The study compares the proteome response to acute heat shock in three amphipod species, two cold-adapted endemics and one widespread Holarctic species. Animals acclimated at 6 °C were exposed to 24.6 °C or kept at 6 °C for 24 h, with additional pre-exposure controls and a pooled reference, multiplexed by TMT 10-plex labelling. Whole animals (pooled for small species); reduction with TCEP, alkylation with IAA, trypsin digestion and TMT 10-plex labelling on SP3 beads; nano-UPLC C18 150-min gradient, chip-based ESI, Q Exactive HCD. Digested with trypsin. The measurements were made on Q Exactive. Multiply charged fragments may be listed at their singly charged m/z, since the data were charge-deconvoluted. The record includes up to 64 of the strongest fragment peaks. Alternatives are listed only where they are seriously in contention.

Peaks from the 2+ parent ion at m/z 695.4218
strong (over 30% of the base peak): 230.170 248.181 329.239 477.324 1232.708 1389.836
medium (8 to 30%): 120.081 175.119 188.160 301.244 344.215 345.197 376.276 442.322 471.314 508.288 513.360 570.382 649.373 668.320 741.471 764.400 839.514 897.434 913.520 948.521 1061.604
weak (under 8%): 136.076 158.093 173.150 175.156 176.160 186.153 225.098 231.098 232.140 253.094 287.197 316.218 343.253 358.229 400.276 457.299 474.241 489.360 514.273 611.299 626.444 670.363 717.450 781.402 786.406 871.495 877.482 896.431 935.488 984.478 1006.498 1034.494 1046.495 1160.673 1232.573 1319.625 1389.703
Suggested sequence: [TMT6plex]-VIALDGDTK[TMT6plex] (99%)
Error: +0.7 ppm; Bond coverage: 7 of 8; Residues the ladder does not order: G6-D7
Peak identities: [(376.28, "y1"), (477.32, "y2"), (649.37, "y4"), (764.40, "y5"), (877.48, "y6"), (948.52, "y7"), (1061.60, "y8"), (329.24, "b1"), (442.32, "b2"), (513.36, "b3"), (626.44, "b4"), (741.47, "b5"), (913.52, "b7"), (301.24, "a1"), (1389.84, "prec"), (230.17, "whole tag")]